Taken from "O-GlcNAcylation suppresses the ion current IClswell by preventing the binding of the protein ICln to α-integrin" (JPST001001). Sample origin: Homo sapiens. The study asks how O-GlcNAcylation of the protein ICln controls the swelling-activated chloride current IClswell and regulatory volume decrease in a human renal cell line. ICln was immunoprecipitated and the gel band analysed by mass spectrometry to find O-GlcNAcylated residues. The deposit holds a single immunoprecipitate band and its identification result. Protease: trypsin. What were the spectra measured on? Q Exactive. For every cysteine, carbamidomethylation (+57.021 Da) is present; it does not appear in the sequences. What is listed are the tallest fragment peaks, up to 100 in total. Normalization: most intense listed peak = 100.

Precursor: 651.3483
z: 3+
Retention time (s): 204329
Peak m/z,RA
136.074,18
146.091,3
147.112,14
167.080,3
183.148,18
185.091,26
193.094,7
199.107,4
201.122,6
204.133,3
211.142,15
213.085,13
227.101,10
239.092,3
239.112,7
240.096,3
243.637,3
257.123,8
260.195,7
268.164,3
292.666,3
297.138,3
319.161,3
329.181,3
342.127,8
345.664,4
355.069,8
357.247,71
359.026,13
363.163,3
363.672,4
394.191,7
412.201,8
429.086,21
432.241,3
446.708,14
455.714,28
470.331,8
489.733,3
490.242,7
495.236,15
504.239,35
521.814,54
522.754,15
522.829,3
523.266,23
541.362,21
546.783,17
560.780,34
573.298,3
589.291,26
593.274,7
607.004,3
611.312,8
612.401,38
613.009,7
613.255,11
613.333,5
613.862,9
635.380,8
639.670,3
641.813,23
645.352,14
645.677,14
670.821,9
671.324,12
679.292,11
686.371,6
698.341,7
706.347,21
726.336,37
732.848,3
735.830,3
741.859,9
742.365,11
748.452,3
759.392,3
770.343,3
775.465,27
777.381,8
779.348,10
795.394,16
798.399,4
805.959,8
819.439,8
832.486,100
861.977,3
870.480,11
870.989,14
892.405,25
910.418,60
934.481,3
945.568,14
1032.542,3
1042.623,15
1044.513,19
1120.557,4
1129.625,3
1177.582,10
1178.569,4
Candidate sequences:
1. DPEDRIPSPLGYAAIPIK (0.99)
Modifications: none | Chemical formula: C89H142N22O27 | Intensity explained: 75% | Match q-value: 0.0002 | Protein match: Ribosomal RNA-processing protein 7 homolog A (RRP7A, Q9Y3A4) | Protein positions: 12-29 | Protein's organism: Homo sapiens | Precursor neutral mass: 1951.023 Da | Stretches of unproven order: none
Fragment assignments: y1 = 147.112, y2 = 260.195, y3 = 357.247, y4 = 470.331, y5 = 541.362, y6 = 612.401, y7 = 775.465, y8 = 832.486, y9 = 945.568, y10 = 1042.623, y10++ = 521.814, y12++ = 613.862, y14++ = 748.452, y15++ = 805.959, y16++ = 870.480, y17+++ = 613.009, b2 = 213.085, b3 = 342.127, b5 = 613.255, b6 = 726.336, b6++ = 363.672, b7++ = 412.201, b8 = 910.418, b8++ = 455.714, b9++ = 504.239, b10 = 1120.557, b10++ = 560.780, b11 = 1177.582, b11++ = 589.291, b12++ = 670.821, b13++ = 706.347, b14++ = 741.859, b15++ = 798.399, y16-NH3++ = 861.977, b8-H2O = 892.405, b8-H2O++ = 446.708, b9-H2O++ = 495.236, b14-H2O++ = 732.848, a2 = 185.091, a6 = 698.341, precursor-H2O+++ = 645.352, precursor-NH3+++ = 645.677, internal-IP-CO = 183.148, internal-PE-CO = 199.107, internal-IP = 211.142, internal-PE = 227.101, internal-PLG = 268.164, internal-GYAA = 363.163, internal-PLGYAA = 573.298, internal-PEDRI = 611.312, imm(Y) = 136.074, b12++ iso1 = 671.324, b14++ iso1 = 742.365, y16++ iso1 = 870.989